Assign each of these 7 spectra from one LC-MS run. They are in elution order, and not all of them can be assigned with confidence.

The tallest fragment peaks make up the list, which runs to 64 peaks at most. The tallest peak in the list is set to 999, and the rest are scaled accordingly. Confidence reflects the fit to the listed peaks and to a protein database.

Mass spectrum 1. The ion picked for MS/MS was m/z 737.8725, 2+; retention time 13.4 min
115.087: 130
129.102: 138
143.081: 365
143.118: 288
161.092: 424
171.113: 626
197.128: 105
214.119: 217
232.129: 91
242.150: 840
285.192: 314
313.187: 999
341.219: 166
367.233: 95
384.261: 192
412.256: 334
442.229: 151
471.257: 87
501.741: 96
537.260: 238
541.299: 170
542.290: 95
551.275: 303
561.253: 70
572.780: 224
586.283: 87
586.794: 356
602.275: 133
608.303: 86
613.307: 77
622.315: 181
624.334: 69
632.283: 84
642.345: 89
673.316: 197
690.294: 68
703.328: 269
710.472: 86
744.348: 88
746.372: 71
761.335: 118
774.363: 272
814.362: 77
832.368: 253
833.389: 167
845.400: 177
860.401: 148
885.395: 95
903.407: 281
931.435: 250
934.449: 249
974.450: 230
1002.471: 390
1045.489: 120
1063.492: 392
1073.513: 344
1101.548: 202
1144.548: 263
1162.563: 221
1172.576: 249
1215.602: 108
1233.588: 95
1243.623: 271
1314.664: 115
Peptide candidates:
  VAAAVETSDKEAAAAA [0.99]
Precursor error: -0.4 ppm | From protein: Small ribosomal subunit protein bS20 (rpsT, B2UM23) | Location: 35-50 | Organism: Akkermansia muciniphila
Ion assignments: y2-18 at 143.081 | a2 at 143.118 | y2 at 161.092 | b2 at 171.113 | y3-18 at 214.119 | y3 at 232.129 | b3 at 242.150 | a4 at 285.192 | b4 at 313.187 | a5 at 384.261 | b5 at 412.256 | b6 at 541.299 | b11(2+) at 551.275 | y12-18(2+) at 572.780 | b12(2+) at 586.794 | y13-18(2+) at 608.303 | b13-18(2+) at 613.307 | b13(2+) at 622.315 | b7-18 at 624.334 | b7 at 642.345 | y8 at 746.372 | y9 at 833.389 | y10 at 934.449 | y11-18 at 1045.489 | y11 at 1063.492 | b11 at 1101.548 | y12-18 at 1144.548 | y12 at 1162.563 | b12 at 1172.576 | y13-18 at 1215.602 | y13 at 1233.588 | b13 at 1243.623 | b14 at 1314.664

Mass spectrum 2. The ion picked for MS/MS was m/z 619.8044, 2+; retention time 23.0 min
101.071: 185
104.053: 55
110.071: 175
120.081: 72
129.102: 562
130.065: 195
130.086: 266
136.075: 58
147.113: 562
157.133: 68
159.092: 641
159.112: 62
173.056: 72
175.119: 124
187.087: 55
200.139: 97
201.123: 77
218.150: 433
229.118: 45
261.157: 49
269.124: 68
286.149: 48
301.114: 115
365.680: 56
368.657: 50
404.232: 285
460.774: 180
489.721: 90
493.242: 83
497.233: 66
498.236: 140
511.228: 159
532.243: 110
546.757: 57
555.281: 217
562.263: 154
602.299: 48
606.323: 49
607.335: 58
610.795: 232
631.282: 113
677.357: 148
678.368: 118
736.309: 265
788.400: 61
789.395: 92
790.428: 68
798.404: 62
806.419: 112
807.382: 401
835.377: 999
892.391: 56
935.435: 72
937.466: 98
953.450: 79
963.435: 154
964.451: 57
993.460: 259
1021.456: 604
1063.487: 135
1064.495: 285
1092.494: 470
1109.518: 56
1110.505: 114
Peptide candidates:
  ERFEC[Propionamide]VWAK [0.90]
Precursor error: +2.3 ppm | From protein: Phosphoribosylformylglycinamidine synthase (Amuc_0535, B2UP03) | Location: 115-123 | Organism: Akkermansia muciniphila
Ion assignments: imm(F) at 120.081 | y1-18 at 129.102 | y1-17 at 130.086 | y1 at 147.113 | imm(W) at 159.092 | y2-18 at 200.139 | y2-17 at 201.123 | y2 at 218.150 | b2-17 at 269.124 | b2 at 286.149 | b5(2+) at 368.657 | y3 at 404.232 | b7(2+) at 511.228 | y8(2+) at 555.281 | b4 at 562.263 | precursor-18(2+) at 610.795 | b5 at 736.309 | a6 at 807.382 | b6 at 835.377 | y7-18 at 935.435 | y7 at 953.450 | a7 at 993.460 | b7 at 1021.456 | a8 at 1064.495 | b8 at 1092.494

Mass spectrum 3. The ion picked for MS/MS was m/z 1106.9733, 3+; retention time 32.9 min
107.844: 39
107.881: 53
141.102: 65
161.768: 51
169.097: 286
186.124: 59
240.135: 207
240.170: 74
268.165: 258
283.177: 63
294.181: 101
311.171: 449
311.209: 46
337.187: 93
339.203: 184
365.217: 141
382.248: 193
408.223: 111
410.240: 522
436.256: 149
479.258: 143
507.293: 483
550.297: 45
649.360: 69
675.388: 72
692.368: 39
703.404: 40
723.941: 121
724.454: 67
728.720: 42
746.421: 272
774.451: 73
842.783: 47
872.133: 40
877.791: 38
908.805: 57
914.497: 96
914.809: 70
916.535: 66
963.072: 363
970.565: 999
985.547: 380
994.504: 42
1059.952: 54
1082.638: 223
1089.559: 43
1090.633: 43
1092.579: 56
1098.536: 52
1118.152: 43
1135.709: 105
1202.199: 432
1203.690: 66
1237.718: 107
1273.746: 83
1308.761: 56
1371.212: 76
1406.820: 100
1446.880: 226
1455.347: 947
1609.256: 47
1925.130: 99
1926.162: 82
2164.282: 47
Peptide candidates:
  AAPAVPPVAAAPAAPAAPPAAAAPTIPLRPAGLGGGIK [0.90]
Precursor error: +0.1 ppm
Ion assignments: int(AP-28) at 141.102 | int(AP) at 169.097 | b3 at 240.135 | int(PAV) at 268.165 | a4 at 283.177 | int(VPP) at 294.181 | b4 at 311.171 | int(PAAP) at 337.187 | int(APAV) at 339.203 | int(PAVP) at 365.217 | a5 at 382.248 | int(PAAPA) at 408.223 | b5 at 410.240 | int(PPVAA) at 436.256 | b6 at 507.293 | b8 at 703.404 | y15(2+) at 723.941 | b9 at 774.451 | b11 at 916.535 | y21(2+) at 963.072 | y24(2+) at 1082.638 | y25(2+) at 1118.152 | y12 at 1135.709 | y27(2+) at 1202.199 | y28(2+) at 1237.718 | y30(2+) at 1308.761 | y32(2+) at 1406.820 | y15 at 1446.880 | y33(2+) at 1455.347 | y21 at 1925.130 | y24 at 2164.282

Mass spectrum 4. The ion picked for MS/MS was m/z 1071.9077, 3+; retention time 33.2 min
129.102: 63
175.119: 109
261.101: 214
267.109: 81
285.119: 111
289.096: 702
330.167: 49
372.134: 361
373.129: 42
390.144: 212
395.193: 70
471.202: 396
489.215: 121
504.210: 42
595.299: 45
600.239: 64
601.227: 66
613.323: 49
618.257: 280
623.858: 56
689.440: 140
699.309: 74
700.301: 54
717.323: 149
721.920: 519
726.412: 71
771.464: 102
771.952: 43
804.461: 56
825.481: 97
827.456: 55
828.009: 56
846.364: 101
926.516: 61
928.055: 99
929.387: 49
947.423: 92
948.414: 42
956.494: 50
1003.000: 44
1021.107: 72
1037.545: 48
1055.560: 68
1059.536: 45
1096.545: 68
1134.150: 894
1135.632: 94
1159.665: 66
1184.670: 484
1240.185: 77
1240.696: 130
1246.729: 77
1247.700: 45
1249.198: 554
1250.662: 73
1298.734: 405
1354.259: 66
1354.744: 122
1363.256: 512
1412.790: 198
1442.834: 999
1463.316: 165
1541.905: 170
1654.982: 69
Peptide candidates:
  NC[Propionamide]TVEVETPESVSLLVPVSGGIKDSVTVKR [0.75]
Ion assignments: y1 at 175.119 | a2 at 261.101 | b2 at 289.096 | int(TVE) at 330.167 | b3-18 at 372.134 | b3 at 390.144 | b4-18 at 471.202 | b4 at 489.215 | int(C[Propionamide]TVE) at 504.210 | b5-18 at 600.239 | b5-17 at 601.227 | int(PESVSL) at 613.323 | b5 at 618.257 | y12(2+) at 623.858 | y6 at 689.440 | b6-18 at 699.309 | b6-17 at 700.301 | b6 at 717.323 | y14(2+) at 721.920 | y15(2+) at 771.464 | y7 at 804.461 | y16(2+) at 828.009 | b7 at 846.364 | y18(2+) at 928.055 | b8 at 947.423 | y20(2+) at 1021.107 | y22(2+) at 1134.150 | y11 at 1159.665 | y23(2+) at 1184.670 | y24-18(2+) at 1240.185 | y24-17(2+) at 1240.696 | y12 at 1246.729 | y24(2+) at 1249.198 | y25(2+) at 1298.734 | y26-18(2+) at 1354.259 | y26-17(2+) at 1354.744 | y26(2+) at 1363.256 | y27(2+) at 1412.790 | y14 at 1442.834 | y28(2+) at 1463.316 | y15 at 1541.905 | y16 at 1654.982

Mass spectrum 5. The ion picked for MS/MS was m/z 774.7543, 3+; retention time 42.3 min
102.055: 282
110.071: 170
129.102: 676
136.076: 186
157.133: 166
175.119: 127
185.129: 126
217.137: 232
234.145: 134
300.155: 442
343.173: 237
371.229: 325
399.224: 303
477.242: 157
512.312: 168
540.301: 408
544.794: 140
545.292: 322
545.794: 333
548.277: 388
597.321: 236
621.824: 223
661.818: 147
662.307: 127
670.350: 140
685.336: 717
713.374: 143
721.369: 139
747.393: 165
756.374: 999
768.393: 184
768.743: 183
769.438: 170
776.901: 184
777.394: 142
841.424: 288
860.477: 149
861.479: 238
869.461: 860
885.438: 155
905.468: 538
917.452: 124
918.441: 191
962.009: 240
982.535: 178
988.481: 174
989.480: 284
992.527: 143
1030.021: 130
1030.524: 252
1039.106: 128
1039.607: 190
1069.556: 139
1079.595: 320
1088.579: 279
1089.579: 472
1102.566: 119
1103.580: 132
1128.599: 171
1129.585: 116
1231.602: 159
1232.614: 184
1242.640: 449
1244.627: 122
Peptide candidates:
  LADVLKEMLDNPLLAHAQSSR picked at isotope +1 [0.99]
From protein: 3-deoxy-D-manno-octulosonic acid transferase (Amuc_0474, B2UNU2) | Location: 381-401 | Organism: Akkermansia muciniphila
Ion assignments: imm(E) at 102.055 | imm(H) at 110.071 | a2 at 157.133 | y1 at 175.119 | b2 at 185.129 | b3 at 300.155 | y6(2+) at 343.173 | a4 at 371.229 | b4 at 399.224 | y4 at 477.242 | b5 at 512.312 | y10(2+) at 540.301 | y5 at 548.277 | y11(2+) at 597.321 | b11(2+) at 621.824 | b12(2+) at 670.350 | y6 at 685.336 | y7 at 756.374 | y14-17(2+) at 768.393 | precursor-17(3+) at 768.743 | b7 at 769.438 | y14(2+) at 776.901 | y15(2+) at 841.424 | y8 at 869.461 | y16(2+) at 905.468 | y17(2+) at 962.009 | y9 at 982.535 | y10 at 1079.595 | b10 at 1128.599 | b11 at 1242.640

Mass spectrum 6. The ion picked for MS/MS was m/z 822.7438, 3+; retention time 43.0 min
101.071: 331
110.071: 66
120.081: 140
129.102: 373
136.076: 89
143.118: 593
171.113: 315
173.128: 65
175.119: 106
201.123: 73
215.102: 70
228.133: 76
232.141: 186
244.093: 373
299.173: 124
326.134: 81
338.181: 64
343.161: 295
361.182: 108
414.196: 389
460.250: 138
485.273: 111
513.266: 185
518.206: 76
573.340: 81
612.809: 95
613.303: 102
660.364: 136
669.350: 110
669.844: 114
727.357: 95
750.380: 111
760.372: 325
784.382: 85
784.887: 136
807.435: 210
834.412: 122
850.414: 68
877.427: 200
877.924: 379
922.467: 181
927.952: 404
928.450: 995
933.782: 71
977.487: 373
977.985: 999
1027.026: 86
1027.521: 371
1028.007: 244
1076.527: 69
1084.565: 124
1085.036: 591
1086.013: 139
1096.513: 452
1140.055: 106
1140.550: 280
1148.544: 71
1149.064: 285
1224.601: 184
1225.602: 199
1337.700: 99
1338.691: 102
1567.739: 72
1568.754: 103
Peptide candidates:
  AVQDVVTSVDDLKC[Propionamide]DFSLVEGR [0.90]
Precursor error: -0.5 ppm | From protein: Uncharacterized protein (Amuc_1969, B2UNR6) | Location: 145-166 | Organism: Akkermansia muciniphila
Ion assignments: imm(Q) at 101.071 | imm(F) at 120.081 | a2 at 143.118 | b2 at 171.113 | int(VT-28) at 173.128 | y1 at 175.119 | int(VT) at 201.123 | int(DV) at 215.102 | int(VQ) at 228.133 | y2 at 232.141 | int(QD) at 244.093 | b3 at 299.173 | int(VQD) at 343.161 | y3 at 361.182 | b4 at 414.196 | y4 at 460.250 | a5 at 485.273 | b5 at 513.266 | y5 at 573.340 | y10(2+) at 612.809 | y6 at 660.364 | y11(2+) at 669.350 | y13(2+) at 784.382 | y13(2+) 13C at 784.887 | y7 at 807.435 | y15(2+) at 877.427 | y15(2+) 13C at 877.924 | y8 at 922.467 | y16(2+) at 927.952 | y17(2+) at 977.487 | y18(2+) at 1027.026 | y9 at 1096.513 | y20-17(2+) at 1140.055 | y20-17(2+) 13C at 1140.550 | y20(2+) at 1148.544 | y10 at 1224.601 | b12-17 at 1225.602 | y11 at 1337.700 | y13 at 1567.739 | y13 13C at 1568.754

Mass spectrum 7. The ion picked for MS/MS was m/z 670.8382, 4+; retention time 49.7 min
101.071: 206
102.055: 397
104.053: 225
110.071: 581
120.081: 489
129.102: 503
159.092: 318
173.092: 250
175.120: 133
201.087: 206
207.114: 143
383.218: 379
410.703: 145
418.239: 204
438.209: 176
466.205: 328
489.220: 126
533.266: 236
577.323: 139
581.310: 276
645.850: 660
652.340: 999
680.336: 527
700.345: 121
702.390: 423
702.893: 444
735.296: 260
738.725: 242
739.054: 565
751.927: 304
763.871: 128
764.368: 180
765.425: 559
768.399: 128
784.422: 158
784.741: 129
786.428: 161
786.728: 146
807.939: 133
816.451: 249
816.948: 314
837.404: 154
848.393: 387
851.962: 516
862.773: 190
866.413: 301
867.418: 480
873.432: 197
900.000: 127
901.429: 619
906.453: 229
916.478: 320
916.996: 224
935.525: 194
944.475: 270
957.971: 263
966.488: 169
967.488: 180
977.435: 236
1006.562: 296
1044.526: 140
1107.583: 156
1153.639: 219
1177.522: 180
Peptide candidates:
  AEQHPGDLEAEVLHFAGILADRYK picked at isotope +1 [0.90]
From protein: Metal dependent phosphohydrolase (Amuc_0937, B2UQN4) | Location: 318-341 | Organism: Akkermansia muciniphila
Ion assignments: imm(Q) at 101.071 | imm(E) at 102.055 | imm(H) at 110.071 | imm(F) at 120.081 | y1-18 at 129.102 | a2 at 173.092 | b2 at 201.087 | y6(2+) at 383.218 | a4 at 438.209 | b4 at 466.205 | b9(2+) at 489.220 | y10(2+) at 577.323 | y4 at 581.310 | y11(2+) at 645.850 | y5 at 652.340 | b20(3+) at 700.345 | y12(2+) at 702.390 | y12(2+) 13C at 702.893 | b7 at 735.296 | y20(3+) at 738.725 | y20(3+) 13C at 739.054 | y13(2+) at 751.927 | b14(2+) at 763.871 | b14(2+) 13C at 764.368 | y6 at 765.425 | y21(3+) at 784.422 | y14-17(2+) at 807.939 | y14(2+) at 816.451 | y14(2+) 13C at 816.948 | b15(2+) at 837.404 | b8 at 848.393 | y15(2+) at 851.962 | b17(2+) at 901.429 | y16(2+) at 916.478 | y8 at 935.525 | b18(2+) at 957.971 | b9 at 977.435 | y9 at 1006.562 | y20(2+) at 1107.583 | y10 at 1153.639 | b11 at 1177.522

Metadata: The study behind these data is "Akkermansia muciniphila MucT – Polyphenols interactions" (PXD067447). The sample under study is from Akkermansia muciniphila ATCC BAA-835. Experimental condition: strain: MucT (ATCC BAA-835); material: cells; medium: basal medium; treatment: vehicle control; time: 12 h. enzyme=trypsin. How were the spectra acquired? On Orbitrap Exploris 480, using HCD.